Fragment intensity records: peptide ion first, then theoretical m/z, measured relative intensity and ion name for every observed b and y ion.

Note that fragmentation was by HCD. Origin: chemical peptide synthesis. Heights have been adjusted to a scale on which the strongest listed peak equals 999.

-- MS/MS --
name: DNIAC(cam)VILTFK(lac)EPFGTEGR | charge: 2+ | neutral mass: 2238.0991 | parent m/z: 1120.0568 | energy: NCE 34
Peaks
175.119 (113) "y1"
230.077 (511) "b2"
232.140 (174) "y2"
343.161 (418) "b3"
361.183 (64) "y3"
414.198 (229) "b4"
462.231 (43) "y4"
519.252 (103) "y5"
666.321 (28) "y6"
763.373 (999) "y7"
892.416 (344) "y8"
1092.532 (471) "y9"
1239.600 (527) "y10"
1340.648 (835) "y11"
1453.732 (659) "y12"
1566.816 (448) "y13"
1665.885 (171) "y14"

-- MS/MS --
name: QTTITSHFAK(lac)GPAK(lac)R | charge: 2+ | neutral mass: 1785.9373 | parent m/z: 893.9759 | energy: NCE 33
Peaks
175.119 (339) "y1"
230.114 (318) "b2"
331.161 (128) "b3"
543.325 (231) "y4"
578.317 (206) "y9^2"
600.346 (673) "y5"
621.833 (113) "y10^2"
672.357 (137) "y11^2"
769.384 (66) "b7"
779.423 (178) "y13^2"
800.462 (386) "y6"
829.947 (371) "y14^2"
871.500 (793) "y7"
916.452 (72) "b8"
987.489 (81) "b9"
1018.568 (999) "y8"
1155.627 (538) "y9"
1242.659 (681) "y10"
1343.707 (953) "y11"
1456.791 (148) "y12"
1557.838 (202) "y13"

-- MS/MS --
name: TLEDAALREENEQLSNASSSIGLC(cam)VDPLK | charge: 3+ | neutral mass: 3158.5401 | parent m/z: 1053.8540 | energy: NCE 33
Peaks
147.113 (283) "y1"
215.139 (348) "b2"
260.197 (122) "y2"
344.182 (156) "b3"
357.250 (999) "y3"
472.277 (374) "y4"
601.283 (154) "b6"
621.802 (118) "b11^2"
686.323 (240) "b12^2"
731.376 (352) "y6"
844.460 (115) "y7"
870.468 (206) "b8"
901.481 (954) "y8"
942.950 (302) "b17^2"
1014.565 (201) "y9"
1101.597 (325) "y10"
1128.553 (260) "b10"
1188.629 (499) "y11"
1242.596 (206) "b11"
1275.661 (701) "y12"
1346.698 (377) "y13"
1371.639 (463) "b12"
1460.741 (263) "y14"
1499.697 (296) "b13"
1547.773 (266) "y15"
1612.781 (297) "b14"

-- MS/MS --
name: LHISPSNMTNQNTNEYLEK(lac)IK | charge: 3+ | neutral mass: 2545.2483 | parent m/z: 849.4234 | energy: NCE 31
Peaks
147.113 (280) "y1"
251.150 (999) "b2"
260.197 (205) "y2"
274.663 (4) "b5^2"
295.181 (9) "y4^2"
351.723 (15) "y5^2"
364.234 (452) "b3"
375.201 (31) "b7^2"
433.255 (82) "y6^2"
440.721 (46) "b8^2"
451.266 (325) "b4"
460.313 (373) "y3"
491.245 (72) "b9^2"
548.266 (61) "b10^2"
548.319 (31) "b5"
554.798 (8) "y8^2"
589.356 (397) "y4"
605.322 (25) "y9^2"
612.296 (97) "b11^2"
635.351 (117) "b6"
669.317 (38) "b12^2"
702.440 (395) "y5"
719.841 (36) "b13^2"
749.394 (356) "b7"
776.862 (18) "b14^2"
783.394 (4) "y12^2"
841.384 (61) "b15^2"
865.503 (428) "y6"
880.435 (277) "b8"
922.915 (16) "b16^2"
956.459 (2) "y15^2"
981.482 (164) "b9"
994.546 (241) "y7"
999.975 (4) "y16^2"
1043.979 (5) "b18^2"
1048.502 (24) "y17^2"
1092.018 (4) "y18^2"
1095.525 (107) "b10"
1108.589 (335) "y8"
1144.037 (1) "b19^2"
1148.560 (10) "y19^2"
1209.636 (204) "y9"
1223.584 (67) "b11"
1323.679 (185) "y10"
1337.627 (36) "b12"
1438.674 (19) "b13"
1451.738 (48) "y11"
1552.717 (9) "b14"
1565.781 (51) "y12"
1681.760 (5) "b15"
1797.869 (3) "y14"

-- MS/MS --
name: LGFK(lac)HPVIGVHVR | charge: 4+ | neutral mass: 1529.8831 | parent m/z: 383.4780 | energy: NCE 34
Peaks
171.113 (91) "b2"
175.119 (731) "y1"
206.127 (254) "y3^2"
255.661 (36) "y4^2"
259.652 (38) "b4^2"
274.187 (363) "y2"
284.172 (273) "y5^2"
340.714 (79) "y6^2"
411.246 (468) "y3"
438.774 (89) "y8^2"
507.304 (72) "y9^2"
510.315 (143) "y4"
567.336 (999) "y5"
680.420 (697) "y6"
779.489 (278) "y7"
876.541 (698) "y8"

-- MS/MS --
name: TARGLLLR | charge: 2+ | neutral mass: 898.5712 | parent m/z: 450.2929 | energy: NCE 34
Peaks
173.092 (19) "b2"
175.119 (999) "y1"
288.203 (75) "y2"
329.193 (28) "b3"
386.215 (59) "b4"
401.287 (31) "y3"
499.299 (113) "b5"
514.371 (28) "y4"
612.383 (242) "b6"
725.467 (61) "b7"

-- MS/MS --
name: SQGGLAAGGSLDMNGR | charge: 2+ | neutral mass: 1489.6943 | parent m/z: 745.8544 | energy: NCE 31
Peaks
175.119 (296) "y1"
216.098 (255) "b2"
232.140 (122) "y2"
273.119 (181) "b3"
330.141 (108) "b4"
346.183 (64) "y3"
443.225 (14) "b5"
477.224 (173) "y4"
489.227 (75) "y10^2"
514.262 (41) "b6"
585.299 (43) "b7"
592.251 (165) "y5"
638.309 (36) "y14^2"
642.321 (45) "b8"
705.335 (179) "y6"
786.374 (3) "b10"
792.367 (143) "y7"
849.388 (225) "y8"
906.410 (999) "y9"
977.447 (677) "y10"
1048.484 (649) "y11"
1161.568 (85) "y12"
1218.590 (154) "y13"
1259.568 (6) "b14"
1275.611 (384) "y14"

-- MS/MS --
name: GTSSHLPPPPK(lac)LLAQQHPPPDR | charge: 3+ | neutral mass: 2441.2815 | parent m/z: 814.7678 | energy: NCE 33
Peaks
175.119 (377) "y1"
291.156 (54) "y5^2"
437.725 (43) "b9^2"
470.199 (188) "b5"
484.251 (105) "y4"
581.304 (643) "y5"
583.283 (481) "b6"
586.309 (81) "b11^2"
718.363 (75) "y6"
784.931 (96) "y13^2"
833.457 (878) "y14^2"
881.984 (365) "y15^2"
930.510 (999) "y16^2"
931.500 (157) "b17^2"
974.480 (52) "y8"
1045.517 (77) "y9"
1158.601 (113) "y10"
1271.686 (52) "y11"
1568.854 (103) "y13"
1665.907 (177) "y14"

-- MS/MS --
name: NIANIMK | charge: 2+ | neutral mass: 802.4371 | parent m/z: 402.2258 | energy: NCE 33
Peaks
147.113 (468) "y1"
228.134 (84) "b2"
278.153 (999) "y2"
299.171 (295) "b3"
391.237 (291) "y3"
413.214 (91) "b4"
576.317 (320) "y5"
657.339 (49) "b6"